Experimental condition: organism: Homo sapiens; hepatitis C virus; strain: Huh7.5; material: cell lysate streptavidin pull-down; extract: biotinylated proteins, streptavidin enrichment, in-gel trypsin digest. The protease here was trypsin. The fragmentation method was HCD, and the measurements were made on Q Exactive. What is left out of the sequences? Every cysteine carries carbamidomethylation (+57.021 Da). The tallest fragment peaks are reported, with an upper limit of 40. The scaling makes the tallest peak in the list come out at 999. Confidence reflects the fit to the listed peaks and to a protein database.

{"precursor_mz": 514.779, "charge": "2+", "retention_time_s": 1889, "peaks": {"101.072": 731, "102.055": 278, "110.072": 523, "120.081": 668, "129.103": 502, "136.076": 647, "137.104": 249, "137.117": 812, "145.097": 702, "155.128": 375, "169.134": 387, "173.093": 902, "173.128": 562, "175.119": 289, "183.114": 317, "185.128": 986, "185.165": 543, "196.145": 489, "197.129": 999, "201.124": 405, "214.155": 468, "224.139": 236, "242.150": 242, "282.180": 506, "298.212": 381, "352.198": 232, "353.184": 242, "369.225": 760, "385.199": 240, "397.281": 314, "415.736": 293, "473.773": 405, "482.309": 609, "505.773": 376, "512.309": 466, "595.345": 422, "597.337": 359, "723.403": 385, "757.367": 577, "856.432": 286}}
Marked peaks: [(101.072, "a1"), (185.128, "y1"), (214.155, "a2"), (224.139, "b2-H2O"), (242.150, "b2"), (298.212, "y2"), (352.198, "b3-H2O"), (353.184, "b3-NH3"), (385.199, "y6-H2O^2+"), (397.281, "y3"), (505.773, "precursor-H2O^2+"), (512.309, "y4"), (595.345, "y5-CH4SO"), (723.403, "y6-CH4SO")]
Sequence: QLQM[Oxidation]DVIR[Label:13C(6)15N(4)]
Reliability: 99%
Molecular formula: C36[13C]6H75N9[15N]4O14S; Share of listed intensity explained: 30%; Bond coverage: 5 of 7